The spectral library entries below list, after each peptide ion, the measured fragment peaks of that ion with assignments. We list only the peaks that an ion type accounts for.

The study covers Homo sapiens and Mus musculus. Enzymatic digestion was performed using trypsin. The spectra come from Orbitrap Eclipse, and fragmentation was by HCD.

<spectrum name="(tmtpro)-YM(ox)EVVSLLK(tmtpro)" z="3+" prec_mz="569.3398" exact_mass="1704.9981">
<peaks>
  <ion mz="136.075" intensity="21" ion="immonium Y"/>
  <ion mz="159.113" intensity="14" ion="int. VS-CO"/>
  <ion mz="169.097" intensity="25" ion="int. VS-H2O"/>
  <ion mz="173.128" intensity="123" ion="int. SL-CO"/>
  <ion mz="183.113" intensity="81" ion="int. SL-H2O"/>
  <ion mz="187.107" intensity="21" ion="int. VS"/>
  <ion mz="201.123" intensity="44" ion="int. SL"/>
  <ion mz="229.118" intensity="14" ion="int. EV"/>
  <ion mz="277.085" intensity="35" ion="int. M(ox)E"/>
  <ion mz="305.214" intensity="122" ion="cleaved tag"/>
  <ion mz="440.283" intensity="91" ion="a1+"/>
  <ion mz="451.320" intensity="864" ion="y1+"/>
  <ion mz="468.278" intensity="431" ion="b1+"/>
  <ion mz="551.315" intensity="91" ion="b2-CH4SO+"/>
  <ion mz="564.404" intensity="545" ion="y2+"/>
  <ion mz="615.313" intensity="306" ion="b2+"/>
  <ion mz="677.488" intensity="70" ion="y3+"/>
  <ion mz="680.357" intensity="220" ion="b3-CH4SO+"/>
  <ion mz="716.362" intensity="85" ion="a3+"/>
  <ion mz="744.356" intensity="999" ion="b3+"/>
  <ion mz="764.520" intensity="178" ion="y4+"/>
  <ion mz="779.425" intensity="111" ion="b4-CH4SO+"/>
  <ion mz="815.429" intensity="41" ion="a4+"/>
  <ion mz="843.424" intensity="290" ion="b4+"/>
  <ion mz="863.588" intensity="41" ion="y5+"/>
  <ion mz="878.496" intensity="26" ion="b5-CH4SO+"/>
  <ion mz="942.490" intensity="57" ion="b5+"/>
  <ion mz="965.528" intensity="24" ion="b6-CH4SO+"/>
  <ion mz="1011.514" intensity="133" ion="b6-H2O+"/>
  <ion mz="1029.525" intensity="46" ion="b6+"/>
</peaks>
</spectrum>
Conf.: firm, 99%

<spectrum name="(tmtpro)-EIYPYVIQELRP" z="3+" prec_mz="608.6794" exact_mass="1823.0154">
<peaks>
  <ion mz="136.075" intensity="401" ion="immonium Y"/>
  <ion mz="185.165" intensity="65" ion="int. VI-CO"/>
  <ion mz="213.160" intensity="37" ion="int. VI"/>
  <ion mz="233.128" intensity="180" ion="int. YP-CO"/>
  <ion mz="240.098" intensity="26" ion="int. QE-H2O"/>
  <ion mz="242.150" intensity="39" ion="int. IQ"/>
  <ion mz="255.145" intensity="39" ion="y2-NH3+"/>
  <ion mz="258.108" intensity="43" ion="int. QE"/>
  <ion mz="261.123" intensity="158" ion="int. YP"/>
  <ion mz="272.171" intensity="49" ion="y2+"/>
  <ion mz="305.214" intensity="130" ion="cleaved tag"/>
  <ion mz="312.676" intensity="19" ion="y5-H2O++"/>
  <ion mz="360.192" intensity="61" ion="int. PYV"/>
  <ion mz="371.193" intensity="53" ion="int. IQE"/>
  <ion mz="385.256" intensity="142" ion="y3+"/>
  <ion mz="406.262" intensity="161" ion="a1+"/>
  <ion mz="434.257" intensity="725" ion="b1+"/>
  <ion mz="514.298" intensity="117" ion="y4+"/>
  <ion mz="519.346" intensity="167" ion="a2+"/>
  <ion mz="547.341" intensity="999" ion="b2+"/>
  <ion mz="625.329" intensity="64" ion="y5-NH3+"/>
  <ion mz="642.357" intensity="236" ion="y5+"/>
  <ion mz="682.409" intensity="153" ion="a3+"/>
  <ion mz="710.404" intensity="852" ion="b3+"/>
  <ion mz="755.440" intensity="330" ion="y6+"/>
  <ion mz="807.455" intensity="20" ion="b4+"/>
  <ion mz="854.508" intensity="296" ion="y7+"/>
  <ion mz="942.524" intensity="67" ion="a5+"/>
  <ion mz="970.519" intensity="147" ion="b5+"/>
  <ion mz="1017.570" intensity="179" ion="y8+"/>
  <ion mz="1069.593" intensity="22" ion="b6+"/>
  <ion mz="1114.623" intensity="156" ion="y9+"/>
</peaks>
</spectrum>
Conf.: firm, 99%

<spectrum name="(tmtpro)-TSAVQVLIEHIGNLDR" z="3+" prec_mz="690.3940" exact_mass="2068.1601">
<peaks>
  <ion mz="158.092" intensity="31" ion="y1-NH3+"/>
  <ion mz="172.072" intensity="24" ion="int. GN"/>
  <ion mz="175.119" intensity="284" ion="y1+"/>
  <ion mz="200.139" intensity="55" ion="int. VQ-CO"/>
  <ion mz="201.123" intensity="28" ion="int. LD-CO"/>
  <ion mz="213.160" intensity="22" ion="int. VL"/>
  <ion mz="215.139" intensity="28" ion="int. IE-CO"/>
  <ion mz="223.155" intensity="106" ion="int. HI-CO"/>
  <ion mz="228.134" intensity="98" ion="int. VQ"/>
  <ion mz="229.118" intensity="23" ion="int. LD"/>
  <ion mz="243.134" intensity="24" ion="int. IE"/>
  <ion mz="249.098" intensity="85" ion="int. EH-H2O"/>
  <ion mz="251.150" intensity="75" ion="int. HI"/>
  <ion mz="258.145" intensity="33" ion="int. SAV"/>
  <ion mz="267.109" intensity="113" ion="int. EH"/>
  <ion mz="273.119" intensity="33" ion="y2-NH3+"/>
  <ion mz="285.156" intensity="40" ion="int. IGN"/>
  <ion mz="290.146" intensity="27" ion="y2+"/>
  <ion mz="305.215" intensity="70" ion="cleaved tag"/>
  <ion mz="362.183" intensity="43" ion="int. IEH-H2O"/>
  <ion mz="380.193" intensity="130" ion="int. IEH"/>
  <ion mz="386.205" intensity="24" ion="y3-NH3+"/>
  <ion mz="403.230" intensity="32" ion="y3+"/>
  <ion mz="406.262" intensity="75" ion="b1+"/>
  <ion mz="412.723" intensity="62" ion="y7++"/>
  <ion mz="475.284" intensity="65" ion="b2-H2O+"/>
  <ion mz="493.295" intensity="134" ion="b2+"/>
  <ion mz="500.247" intensity="34" ion="y4-NH3+"/>
  <ion mz="517.273" intensity="28" ion="y4+"/>
  <ion mz="536.337" intensity="88" ion="a3+"/>
  <ion mz="546.321" intensity="68" ion="b3-H2O+"/>
  <ion mz="564.332" intensity="999" ion="b3+"/>
  <ion mz="574.295" intensity="394" ion="y5+"/>
  <ion mz="581.326" intensity="52" ion="y10-H2O++"/>
  <ion mz="635.405" intensity="75" ion="a4+"/>
  <ion mz="663.400" intensity="654" ion="b4+"/>
  <ion mz="670.352" intensity="20" ion="y6-NH3+"/>
  <ion mz="687.379" intensity="300" ion="y6+"/>
  <ion mz="763.463" intensity="48" ion="a5+"/>
  <ion mz="791.458" intensity="762" ion="b5+"/>
  <ion mz="807.411" intensity="46" ion="y7-NH3+"/>
  <ion mz="824.437" intensity="346" ion="y7+"/>
  <ion mz="862.531" intensity="34" ion="a6+"/>
  <ion mz="890.526" intensity="272" ion="b6+"/>
  <ion mz="935.469" intensity="62" ion="y8-H2O+"/>
  <ion mz="953.479" intensity="351" ion="y8+"/>
  <ion mz="1003.611" intensity="105" ion="b7+"/>
  <ion mz="1049.546" intensity="21" ion="y9-NH3+"/>
  <ion mz="1066.563" intensity="296" ion="y9+"/>
  <ion mz="1116.696" intensity="21" ion="b8+"/>
  <ion mz="1179.647" intensity="210" ion="y10+"/>
  <ion mz="1245.736" intensity="30" ion="b9+"/>
  <ion mz="1278.716" intensity="84" ion="y11+"/>
  <ion mz="1406.774" intensity="51" ion="y12+"/>
  <ion mz="1505.843" intensity="23" ion="y13+"/>
  <ion mz="1506.844" intensity="24" ion="y13+ iso1"/>
</peaks>
</spectrum>
Conf.: firm, 99%

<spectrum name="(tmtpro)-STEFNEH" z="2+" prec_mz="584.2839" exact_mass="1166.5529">
<peaks>
  <ion mz="120.081" intensity="210" ion="immonium F"/>
  <ion mz="156.077" intensity="999" ion="y1+"/>
  <ion mz="216.098" intensity="14" ion="int. NE-CO"/>
  <ion mz="226.082" intensity="21" ion="int. NE-H2O"/>
  <ion mz="231.097" intensity="29" ion="int. TE"/>
  <ion mz="244.093" intensity="19" ion="int. NE"/>
  <ion mz="262.118" intensity="53" ion="int. FN"/>
  <ion mz="267.109" intensity="219" ion="y2-H2O+"/>
  <ion mz="285.119" intensity="78" ion="y2+"/>
  <ion mz="305.214" intensity="62" ion="cleaved tag"/>
  <ion mz="364.251" intensity="29" ion="a1+"/>
  <ion mz="373.151" intensity="15" ion="int. EFN-H2O"/>
  <ion mz="378.166" intensity="12" ion="int. TEF"/>
  <ion mz="381.152" intensity="18" ion="y3-H2O+"/>
  <ion mz="382.136" intensity="34" ion="y3-NH3+"/>
  <ion mz="391.161" intensity="18" ion="int. EFN"/>
  <ion mz="392.247" intensity="155" ion="b1+"/>
  <ion mz="399.162" intensity="60" ion="y3+"/>
  <ion mz="465.299" intensity="35" ion="a2+"/>
  <ion mz="475.283" intensity="64" ion="b2-H2O+"/>
  <ion mz="493.294" intensity="139" ion="b2+"/>
  <ion mz="529.204" intensity="29" ion="y4-NH3+"/>
  <ion mz="546.231" intensity="50" ion="y4+"/>
  <ion mz="575.771" intensity="12" ion="p-NH3++"/>
  <ion mz="594.342" intensity="159" ion="a3+"/>
  <ion mz="604.326" intensity="61" ion="b3-H2O+"/>
  <ion mz="622.337" intensity="656" ion="b3+"/>
  <ion mz="658.245" intensity="10" ion="y5-NH3+"/>
  <ion mz="675.273" intensity="13" ion="y5+"/>
  <ion mz="741.410" intensity="150" ion="a4+"/>
  <ion mz="751.393" intensity="17" ion="b4-H2O+"/>
  <ion mz="759.294" intensity="14" ion="y6-NH3+"/>
  <ion mz="769.404" intensity="306" ion="b4+"/>
  <ion mz="776.321" intensity="18" ion="y6+"/>
  <ion mz="855.452" intensity="84" ion="a5+"/>
  <ion mz="865.436" intensity="22" ion="b5-H2O+"/>
  <ion mz="883.447" intensity="269" ion="b5+"/>
  <ion mz="984.494" intensity="71" ion="a6+"/>
  <ion mz="1012.490" intensity="78" ion="b6+"/>
</peaks>
</spectrum>
Conf.: firm, 99%

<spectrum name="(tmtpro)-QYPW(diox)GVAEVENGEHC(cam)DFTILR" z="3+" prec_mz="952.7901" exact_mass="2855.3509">
<peaks>
  <ion mz="120.081" intensity="31" ion="immonium F"/>
  <ion mz="136.076" intensity="160" ion="immonium Y"/>
  <ion mz="158.092" intensity="49" ion="y1-NH3+"/>
  <ion mz="173.092" intensity="36" ion="int. AE-CO"/>
  <ion mz="175.119" intensity="291" ion="y1+"/>
  <ion mz="201.087" intensity="110" ion="int. AE"/>
  <ion mz="201.123" intensity="52" ion="int. EV-CO"/>
  <ion mz="211.108" intensity="38" ion="int. EV-H2O"/>
  <ion mz="229.118" intensity="47" ion="int. EV"/>
  <ion mz="249.098" intensity="28" ion="int. EH-H2O"/>
  <ion mz="267.109" intensity="39" ion="int. EH"/>
  <ion mz="271.177" intensity="67" ion="y2-NH3+"/>
  <ion mz="276.065" intensity="43" ion="int. C(cam)D"/>
  <ion mz="288.134" intensity="44" ion="int. PW(diox)-CO"/>
  <ion mz="288.203" intensity="74" ion="y2+"/>
  <ion mz="298.097" intensity="71" ion="int. HC(cam)"/>
  <ion mz="305.215" intensity="105" ion="cleaved tag"/>
  <ion mz="316.130" intensity="146" ion="int. PW(diox)"/>
  <ion mz="373.151" intensity="182" ion="int. PW(diox)G"/>
  <ion mz="401.287" intensity="59" ion="y3+"/>
  <ion mz="405.278" intensity="198" ion="a1+"/>
  <ion mz="413.125" intensity="64" ion="int. HC(cam)D"/>
  <ion mz="423.133" intensity="34" ion="int. C(cam)DF"/>
  <ion mz="433.273" intensity="999" ion="b1+"/>
  <ion mz="438.173" intensity="28" ion="int. NGEH"/>
  <ion mz="472.219" intensity="71" ion="int. PW(diox)GV"/>
  <ion mz="479.193" intensity="29" ion="int. YPW(diox)"/>
  <ion mz="502.335" intensity="80" ion="y4+"/>
  <ion mz="524.181" intensity="34" ion="int. C(cam)DFT"/>
  <ion mz="531.263" intensity="79" ion="y8++"/>
  <ion mz="543.258" intensity="31" ion="int. PW(diox)GVA"/>
  <ion mz="568.342" intensity="309" ion="a2+"/>
  <ion mz="596.337" intensity="983" ion="b2+"/>
  <ion mz="631.394" intensity="29" ion="y5-H2O+"/>
  <ion mz="649.403" intensity="523" ion="y5+"/>
  <ion mz="672.299" intensity="28" ion="int. PW(diox)GVAE"/>
  <ion mz="693.389" intensity="32" ion="b3+"/>
  <ion mz="764.430" intensity="165" ion="y6+"/>
  <ion mz="907.432" intensity="32" ion="y7-NH3+"/>
  <ion mz="911.458" intensity="109" ion="b4+"/>
  <ion mz="924.460" intensity="397" ion="y7+"/>
  <ion mz="940.486" intensity="37" ion="a5+"/>
  <ion mz="968.479" intensity="327" ion="b5+"/>
  <ion mz="1039.552" intensity="52" ion="a6+"/>
  <ion mz="1061.519" intensity="256" ion="y8+"/>
  <ion mz="1067.547" intensity="97" ion="b6+"/>
  <ion mz="1138.582" intensity="46" ion="b7+"/>
  <ion mz="1190.561" intensity="42" ion="y9+"/>
  <ion mz="1247.582" intensity="166" ion="y10+"/>
  <ion mz="1267.627" intensity="56" ion="b8+"/>
  <ion mz="1344.599" intensity="45" ion="y11-NH3+"/>
  <ion mz="1361.624" intensity="118" ion="y11+"/>
  <ion mz="1472.656" intensity="51" ion="y12-H2O+"/>
  <ion mz="1473.651" intensity="65" ion="y12-NH3+"/>
  <ion mz="1490.666" intensity="138" ion="y12+"/>
  <ion mz="1589.735" intensity="81" ion="y13+"/>
  <ion mz="1718.778" intensity="41" ion="y14+"/>
  <ion mz="1789.811" intensity="55" ion="y15+"/>
</peaks>
</spectrum>
Conf.: good, 90%